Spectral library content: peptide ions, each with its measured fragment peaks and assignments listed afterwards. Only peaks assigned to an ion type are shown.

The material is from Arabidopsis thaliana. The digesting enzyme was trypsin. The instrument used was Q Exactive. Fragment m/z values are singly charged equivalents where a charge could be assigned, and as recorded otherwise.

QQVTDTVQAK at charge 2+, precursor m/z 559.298
129.1015;0.10 "y1-H2O"
130.0856;0.10 "y1-NH3"
147.1120;0.22 "y1"
218.1488;0.10 "y2"
239.1129;0.09 "b2-H2O"
240.0962;0.36 "b2-NH3"
328.1953;0.07 "a3"
329.1804;0.11 "y3-NH3"
339.1642;0.08 "b3-NH3"
346.2064;0.19 "y3"
440.2123;0.05 "b4-NH3"
445.2744;0.08 "y4"
546.3215;0.29 "y5"
554.2537;0.05 "b5-H2O"
643.3373;0.04 "y6-H2O"
661.3469;0.38 "y6"
754.3702;0.04 "b7-H2O"
762.3956;1.00 "y7"
861.4617;0.57 "y8"
Estimated probability: 99%